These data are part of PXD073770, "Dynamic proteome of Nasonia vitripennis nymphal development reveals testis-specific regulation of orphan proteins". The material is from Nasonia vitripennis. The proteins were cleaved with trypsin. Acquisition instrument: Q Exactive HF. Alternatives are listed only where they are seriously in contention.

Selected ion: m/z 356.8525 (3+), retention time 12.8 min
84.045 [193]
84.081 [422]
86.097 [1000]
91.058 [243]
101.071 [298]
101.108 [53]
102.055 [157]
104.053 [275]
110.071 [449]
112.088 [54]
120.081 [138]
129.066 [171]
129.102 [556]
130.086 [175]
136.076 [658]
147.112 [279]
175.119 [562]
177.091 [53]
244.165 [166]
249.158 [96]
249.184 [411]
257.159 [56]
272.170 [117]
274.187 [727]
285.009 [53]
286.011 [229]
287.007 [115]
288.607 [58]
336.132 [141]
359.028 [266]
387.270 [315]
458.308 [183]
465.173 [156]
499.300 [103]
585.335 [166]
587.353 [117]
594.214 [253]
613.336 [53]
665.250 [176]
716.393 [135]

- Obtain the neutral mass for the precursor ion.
  1067.536 Da, found by subtracting 1.00728 from the m/z and multiplying the difference by 3.

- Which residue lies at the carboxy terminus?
  R (arginine).

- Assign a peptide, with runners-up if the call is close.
  QSHEEAIVR, high, 99%

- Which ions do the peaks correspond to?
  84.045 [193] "E-H2O immonium"
84.081 [422] "?"
86.097 [1000] "L/I immonium"
91.058 [243] "?"
101.071 [298] "a1"
101.108 [53] "?"
102.055 [157] "E immonium"
104.053 [275] "?"
110.071 [449] "H immonium"
112.088 [54] "R-NH3 immonium"
120.081 [138] "?"
129.066 [171] "?"
129.102 [556] "?"
130.086 [175] "?"
136.076 [658] "?"
147.112 [279] "?"
175.119 [562] "y1"
177.091 [53] "?"
244.165 [166] "?"
249.158 [96] "?"
249.184 [411] "?"
257.159 [56] "y2-NH3"
272.170 [117] "?"
274.187 [727] "y2"
285.009 [53] "?"
286.011 [229] "?"
287.007 [115] "?"
288.607 [58] "?"
336.132 [141] "b3-NH3"
359.028 [266] "?"
387.270 [315] "y3"
458.308 [183] "y4"
465.173 [156] "b4-NH3"
499.300 [103] "?"
585.335 [166] "?"
587.353 [117] "y5"
594.214 [253] "b5-NH3"
613.336 [53] "?"
665.250 [176] "b6-NH3"
716.393 [135] "y6"